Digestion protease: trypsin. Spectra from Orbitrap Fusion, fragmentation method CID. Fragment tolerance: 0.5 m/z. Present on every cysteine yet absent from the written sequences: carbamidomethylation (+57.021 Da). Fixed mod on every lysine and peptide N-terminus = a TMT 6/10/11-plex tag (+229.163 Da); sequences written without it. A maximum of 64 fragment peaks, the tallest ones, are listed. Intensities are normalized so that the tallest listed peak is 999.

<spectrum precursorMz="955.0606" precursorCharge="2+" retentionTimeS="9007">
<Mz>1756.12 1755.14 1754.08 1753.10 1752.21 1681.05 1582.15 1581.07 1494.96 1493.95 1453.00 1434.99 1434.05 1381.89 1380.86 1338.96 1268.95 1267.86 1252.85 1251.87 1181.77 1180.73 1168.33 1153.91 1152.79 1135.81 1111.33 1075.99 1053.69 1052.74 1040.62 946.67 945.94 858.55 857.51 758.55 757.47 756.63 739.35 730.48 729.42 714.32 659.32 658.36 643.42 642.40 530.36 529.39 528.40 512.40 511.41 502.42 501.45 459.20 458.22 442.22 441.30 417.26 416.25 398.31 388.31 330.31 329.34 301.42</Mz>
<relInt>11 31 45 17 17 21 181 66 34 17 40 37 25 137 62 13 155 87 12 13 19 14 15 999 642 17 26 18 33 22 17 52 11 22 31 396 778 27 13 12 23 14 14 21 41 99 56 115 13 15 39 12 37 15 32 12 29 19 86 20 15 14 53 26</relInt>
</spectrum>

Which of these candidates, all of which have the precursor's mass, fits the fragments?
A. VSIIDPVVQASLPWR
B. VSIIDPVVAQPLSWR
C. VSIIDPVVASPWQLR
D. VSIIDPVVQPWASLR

It is A, VSIIDPVVQASLPWR. How many b and y ions match? 19 for A, 15 for B, 13 for C and 15 for D.

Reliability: 0.99
Peaks accounted for: 301.42 is a1, 329.34 is b1, 398.31 is b2-H2O, 416.25 is b2, 417.26 is b2 13C, 441.30 is y3-NH3, 442.22 is y3-NH3 13C, 458.22 is y3, 501.45 is a3, 511.41 is b3-H2O, 512.40 is b3-H2O 13C, 529.39 is b3, 642.40 is b4, 643.42 is b4 13C, 658.36 is y5, 729.42 is y6, 730.48 is y6 13C, 757.47 is b5, 758.55 is b5 13C, 857.51 is y7, 858.55 is y7 13C, 1052.74 is b8, 1152.79 is y10, 1180.73 is b9, 1267.86 is y11, 1380.86 is y12, 1434.05 is b12-H2O, 1434.99 is b12-NH3, 1581.07 is y14